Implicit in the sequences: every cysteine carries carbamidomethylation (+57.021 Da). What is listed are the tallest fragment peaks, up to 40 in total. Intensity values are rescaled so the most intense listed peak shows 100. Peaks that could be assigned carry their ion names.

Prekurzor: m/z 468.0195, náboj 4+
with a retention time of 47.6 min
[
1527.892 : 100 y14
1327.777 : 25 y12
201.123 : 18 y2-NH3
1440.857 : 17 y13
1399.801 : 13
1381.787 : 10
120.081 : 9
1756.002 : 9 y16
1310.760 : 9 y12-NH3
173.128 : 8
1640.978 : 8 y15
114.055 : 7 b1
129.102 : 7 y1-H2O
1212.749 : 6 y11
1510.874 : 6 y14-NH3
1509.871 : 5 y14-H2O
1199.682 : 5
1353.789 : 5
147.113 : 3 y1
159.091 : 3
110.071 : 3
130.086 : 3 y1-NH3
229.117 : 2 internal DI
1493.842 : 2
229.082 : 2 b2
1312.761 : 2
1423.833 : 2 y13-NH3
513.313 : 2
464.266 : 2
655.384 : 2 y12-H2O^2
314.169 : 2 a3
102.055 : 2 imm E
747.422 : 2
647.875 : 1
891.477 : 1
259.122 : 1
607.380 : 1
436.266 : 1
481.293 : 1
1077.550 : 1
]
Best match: (+42.01)-ADISLDELIRKRGAAAK (0.90)
Formula: C80H141N25O26
Theoretical neutral mass: 1868.0480 Da
Precursor error: +0.5 ppm
Intensity explained: 76%
Protein: Polymerase delta-interacting protein 3 (POLDIP3, Q9BY77)
Organism: Homo sapiens
Measured neutral mass: 1868.049 Da

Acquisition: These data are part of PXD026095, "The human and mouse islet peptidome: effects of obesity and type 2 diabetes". The study's record names Homo sapiens and Mus musculus. Take into account that no protease digestion was applied to these peptides. Note that the instrument was Q Exactive.